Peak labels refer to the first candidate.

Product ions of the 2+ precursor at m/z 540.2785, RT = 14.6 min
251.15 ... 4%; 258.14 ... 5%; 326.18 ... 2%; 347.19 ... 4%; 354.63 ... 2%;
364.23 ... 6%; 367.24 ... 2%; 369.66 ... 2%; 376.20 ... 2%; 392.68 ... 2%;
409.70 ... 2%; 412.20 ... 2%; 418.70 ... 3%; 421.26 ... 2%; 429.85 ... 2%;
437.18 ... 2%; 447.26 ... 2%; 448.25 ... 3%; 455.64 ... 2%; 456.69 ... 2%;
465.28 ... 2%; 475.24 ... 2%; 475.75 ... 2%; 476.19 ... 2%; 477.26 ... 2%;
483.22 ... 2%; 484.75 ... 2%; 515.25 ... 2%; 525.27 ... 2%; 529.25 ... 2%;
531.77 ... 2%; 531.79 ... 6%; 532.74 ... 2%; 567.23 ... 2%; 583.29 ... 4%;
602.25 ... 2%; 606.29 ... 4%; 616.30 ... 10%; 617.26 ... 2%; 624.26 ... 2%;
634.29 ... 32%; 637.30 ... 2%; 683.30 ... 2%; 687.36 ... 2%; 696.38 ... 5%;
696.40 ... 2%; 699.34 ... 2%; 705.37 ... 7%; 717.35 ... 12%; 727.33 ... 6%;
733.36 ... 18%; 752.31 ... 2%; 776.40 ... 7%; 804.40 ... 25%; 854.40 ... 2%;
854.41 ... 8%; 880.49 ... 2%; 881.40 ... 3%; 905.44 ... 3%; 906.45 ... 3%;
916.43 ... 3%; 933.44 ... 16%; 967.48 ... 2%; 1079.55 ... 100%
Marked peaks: 347.19 is y3, 634.29 is b6, 733.36 is b7, 804.40 is b8, 933.44 is b9, 258.14 is y2-H2O, 905.44 is y9-H2O, 617.26 is b6-NH3, 705.37 is a7, 776.40 is a8, 1079.55 is parent, 906.45 is y9-H2O M+1
Match: RGGYAEVAEK
Chance of being right: 90%
Mods: none
Chemical formula: C46H74N14O16
Theoretical neutral mass: 1078.5407 Da
Share of listed intensity explained: 60%
Bonds covered: 4 of 9
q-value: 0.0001
Source protein: UDP-N-acetylmuramoyl-tripeptide--D-alanyl-D-alanine ligase (murF, A0A0H3C9K8)
Organism: Caulobacter vibrioides
Observed mass: 1078.542 Da
Likely interfering peptide: LIHTGSEPAR/2 at m/z 540.79, with 364.23 is b3, 465.28 is b4, 717.35 is y7, 854.41 is y8

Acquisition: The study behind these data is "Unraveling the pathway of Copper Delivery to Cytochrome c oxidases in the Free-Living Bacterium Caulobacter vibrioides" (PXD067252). The sample material stems from Caulobacter vibrioides NA1000. Conditions of this sample: strain: NA1000; material: whole cells. The peptides result from digestion with trypsin. These spectra were measured on timsTOF Pro.